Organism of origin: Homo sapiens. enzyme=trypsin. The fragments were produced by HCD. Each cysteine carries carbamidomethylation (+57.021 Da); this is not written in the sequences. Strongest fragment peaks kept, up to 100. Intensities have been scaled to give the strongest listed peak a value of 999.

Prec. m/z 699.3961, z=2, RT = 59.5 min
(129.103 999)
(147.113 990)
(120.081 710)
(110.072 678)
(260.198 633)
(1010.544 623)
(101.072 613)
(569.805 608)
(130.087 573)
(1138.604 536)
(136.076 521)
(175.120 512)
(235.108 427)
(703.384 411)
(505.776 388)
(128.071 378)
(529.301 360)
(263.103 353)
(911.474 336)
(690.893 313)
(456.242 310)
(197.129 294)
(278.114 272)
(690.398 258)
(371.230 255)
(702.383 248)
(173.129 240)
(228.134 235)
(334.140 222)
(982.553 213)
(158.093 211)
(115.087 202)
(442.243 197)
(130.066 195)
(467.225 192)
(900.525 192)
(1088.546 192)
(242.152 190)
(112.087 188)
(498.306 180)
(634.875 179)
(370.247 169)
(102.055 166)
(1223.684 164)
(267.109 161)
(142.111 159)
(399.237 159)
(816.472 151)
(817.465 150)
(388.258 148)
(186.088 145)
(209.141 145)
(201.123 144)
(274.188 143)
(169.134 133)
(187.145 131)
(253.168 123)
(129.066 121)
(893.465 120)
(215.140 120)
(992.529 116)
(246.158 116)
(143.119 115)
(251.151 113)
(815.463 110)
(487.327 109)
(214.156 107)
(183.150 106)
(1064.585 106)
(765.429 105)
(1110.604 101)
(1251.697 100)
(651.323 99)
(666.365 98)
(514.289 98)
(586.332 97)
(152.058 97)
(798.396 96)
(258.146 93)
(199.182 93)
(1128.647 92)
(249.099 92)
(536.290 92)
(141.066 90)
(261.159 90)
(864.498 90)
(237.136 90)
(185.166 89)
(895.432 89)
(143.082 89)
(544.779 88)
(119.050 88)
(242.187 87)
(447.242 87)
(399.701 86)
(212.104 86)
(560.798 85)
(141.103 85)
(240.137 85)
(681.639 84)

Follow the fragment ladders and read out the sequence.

The precursor sits at m/z 699.3961 with charge 2+, so the neutral mass is 1396.778 Da.

y series, C-terminal residue first, counted from water plus a proton (19.018):
y1 147.113: +128.095 = K
y2 260.198: +113.085 = L/I
y3 388.258: +128.060 = Q
y4 487.327: +99.069 = V
From the end of the y ladder to the whole peptide (MH+): 910.46 = a gap (residues unknown)

Reading from the N-terminal end, the b series starts at a proton (1.007):
b2 267.109: +266.102 = a gap (could be E + H, in either order)
b4 536.290: +269.181 = a gap (could be L/I + R, in either order)
b5 651.323: +115.033 = D
b6 798.396: +147.073 = F
b7 911.474: +113.078 = L/I
b8 1010.544: +99.070 = V
b9 1138.604: +128.060 = Q
b10 1251.697: +113.093 = L/I
From the last b ion to the whole peptide (MH+, less water): 128.08 = K

Sequence with mass gaps: (266.102 Da)(269.181 Da)DFLVQLK. L = Leu or Ile.

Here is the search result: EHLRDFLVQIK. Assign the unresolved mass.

266.102: EH, 266.102 by calculation
269.181: LR, 269.185 by calculation
Peptide mass: 1396.783 Da (calculated).

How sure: very strong
Ions assigned: y1 = 147.113 | y2 = 260.198 | y3 = 388.258 | y4 = 487.327 | y10^2+ = 634.875 | b2 = 267.109 | b4 = 536.290 | b5 = 651.323 | b6 = 798.396 | b6^2+ = 399.701 | b7 = 911.474 | b7^2+ = 456.242 | b8 = 1010.544 | b8^2+ = 505.776 | b9 = 1138.604 | b9^2+ = 569.805 | b10 = 1251.697 | y1-H2O = 129.103 | y1-NH3 = 130.087 | y2-H2O = 242.187 | y3-H2O = 370.247 | y3-NH3 = 371.230 | b2-H2O = 249.099 | b7-H2O = 893.465 | b7-H2O^2+ = 447.242 | b8-H2O = 992.529 | b9-H2O^2+ = 560.798 | a1 = 102.055 | a8 = 982.553 | a9 = 1110.604 | precursor-H2O^2+ = 690.398 | precursor-NH3^2+ = 690.893 | int QI-CO = 214.156 | int VQ = 228.134 | int DF-CO = 235.108 | int QI = 242.152 | int HL = 251.151 | int FL = 261.159 | int DF = 263.103 | Q immonium = 101.072 | H immonium = 110.072 | R-NH3 immonium = 112.087 | F immonium = 120.081